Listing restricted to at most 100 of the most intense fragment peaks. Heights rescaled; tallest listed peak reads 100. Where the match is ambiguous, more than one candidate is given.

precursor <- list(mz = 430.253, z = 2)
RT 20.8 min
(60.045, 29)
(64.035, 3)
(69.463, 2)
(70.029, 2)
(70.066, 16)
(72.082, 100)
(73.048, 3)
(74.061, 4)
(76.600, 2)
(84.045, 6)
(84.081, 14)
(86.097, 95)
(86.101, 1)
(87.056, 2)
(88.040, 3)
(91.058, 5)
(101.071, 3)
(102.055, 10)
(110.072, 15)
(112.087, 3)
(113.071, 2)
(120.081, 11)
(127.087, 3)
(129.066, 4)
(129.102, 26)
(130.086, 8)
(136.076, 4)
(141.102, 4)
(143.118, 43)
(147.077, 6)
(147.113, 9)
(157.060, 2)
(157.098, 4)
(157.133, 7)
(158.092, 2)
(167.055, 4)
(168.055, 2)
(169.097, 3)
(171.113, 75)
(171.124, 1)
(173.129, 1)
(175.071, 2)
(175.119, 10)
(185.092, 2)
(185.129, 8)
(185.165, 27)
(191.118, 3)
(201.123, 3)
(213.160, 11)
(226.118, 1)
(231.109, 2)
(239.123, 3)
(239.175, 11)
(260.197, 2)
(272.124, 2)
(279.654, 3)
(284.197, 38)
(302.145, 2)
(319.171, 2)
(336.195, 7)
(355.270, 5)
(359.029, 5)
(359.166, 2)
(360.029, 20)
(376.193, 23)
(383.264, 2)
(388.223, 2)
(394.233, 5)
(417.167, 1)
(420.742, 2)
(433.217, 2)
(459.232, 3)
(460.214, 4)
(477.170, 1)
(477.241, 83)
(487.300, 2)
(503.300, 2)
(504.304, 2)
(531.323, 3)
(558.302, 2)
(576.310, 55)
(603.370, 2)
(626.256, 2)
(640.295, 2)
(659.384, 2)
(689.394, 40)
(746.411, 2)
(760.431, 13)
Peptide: VALVTGGSR
How sure: 0.99
Lower-ranked matches: none found
PTMs: none | Chemical formula: C36H66N12O12 | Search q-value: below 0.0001 | Protein match: Acetoacetyl-CoA reductase (phaB, P50204) | Protein positions: 4-12 | Species: Paracoccus denitrificans | Observed mass: 858.491 Da | Residues whose order the peaks leave open: G7-S8
Assignments: immonium S 60.045, immonium V 72.082, immonium T 74.061, immonium L/I 86.097, immonium R-NH3 112.087, a2 143.118, internal-AL-CO 157.133, y1-NH3 158.092, b2 171.113, internal-VT-CO 173.129, y1 175.119, internal-AL 185.129, internal-LV-CO 185.165, internal-VT 201.123, internal-LV 213.160, y5++ 239.123, y6-H2O++ 279.654, b3 284.197, y3-NH3 302.145, y3 319.171, y7-H2O++ 336.195, a4 355.270, y4-NH3 359.166, y4 376.193, b4 383.264, y5-H2O 459.232, y5-NH3 460.214, y5 477.241, y6-H2O 558.302, y6 576.310, y7 689.394, y8 760.431

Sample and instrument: Sampled organism(s): Paracoccus denitrificans SD1. Sample conditions: material: cells. Cleavage enzyme: trypsin. Mass spectrometer: Orbitrap Exploris 480. Fragmentation method: HCD.